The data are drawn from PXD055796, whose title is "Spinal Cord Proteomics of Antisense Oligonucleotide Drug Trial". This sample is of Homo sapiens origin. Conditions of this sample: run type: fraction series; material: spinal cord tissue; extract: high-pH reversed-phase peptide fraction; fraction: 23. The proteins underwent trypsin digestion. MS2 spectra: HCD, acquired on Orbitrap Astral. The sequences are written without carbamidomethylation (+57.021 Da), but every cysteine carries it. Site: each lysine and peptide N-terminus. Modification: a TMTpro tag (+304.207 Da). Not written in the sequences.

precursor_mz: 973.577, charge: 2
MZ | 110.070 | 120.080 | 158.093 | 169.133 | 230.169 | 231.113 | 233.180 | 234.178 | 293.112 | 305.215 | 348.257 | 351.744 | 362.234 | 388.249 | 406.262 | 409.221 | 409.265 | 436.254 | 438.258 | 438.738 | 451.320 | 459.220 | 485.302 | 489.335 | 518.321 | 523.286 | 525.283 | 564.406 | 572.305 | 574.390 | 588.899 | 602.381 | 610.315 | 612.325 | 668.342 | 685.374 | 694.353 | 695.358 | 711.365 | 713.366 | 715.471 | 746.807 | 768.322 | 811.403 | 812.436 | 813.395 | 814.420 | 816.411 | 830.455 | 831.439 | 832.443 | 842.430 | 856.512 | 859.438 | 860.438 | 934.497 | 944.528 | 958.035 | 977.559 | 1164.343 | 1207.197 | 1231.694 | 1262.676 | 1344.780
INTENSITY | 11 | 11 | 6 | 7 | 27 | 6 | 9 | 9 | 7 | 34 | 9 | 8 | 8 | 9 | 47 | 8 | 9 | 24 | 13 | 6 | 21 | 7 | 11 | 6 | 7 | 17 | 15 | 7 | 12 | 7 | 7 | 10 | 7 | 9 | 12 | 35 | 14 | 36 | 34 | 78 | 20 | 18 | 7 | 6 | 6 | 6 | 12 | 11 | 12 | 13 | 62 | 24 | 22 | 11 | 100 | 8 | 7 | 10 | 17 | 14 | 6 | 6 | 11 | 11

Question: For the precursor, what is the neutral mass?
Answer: Taking the proton mass 1.00728 off the m/z and then multiplying by 2 gives 1945.139 Da.

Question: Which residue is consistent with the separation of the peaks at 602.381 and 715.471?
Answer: Spacing 113.090 -> leucine or isoleucine (L/I), residue mass 113.084.

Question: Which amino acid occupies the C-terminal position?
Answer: K, lysine.

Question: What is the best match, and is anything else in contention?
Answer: TPVLFDIYEIK
Estimated confidence: 99%

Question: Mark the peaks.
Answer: 406.262 is b1 | 305.215 is intact tag | 856.512 is y4 | 451.320 is y1 | 715.471 is b4 | 977.559 is b6 | 485.302 is y5(2+) | 1344.780 is y8 | 120.080 is F immonium | 602.381 is b3 | 574.390 is a3 | 564.406 is y2 | 1231.694 is y7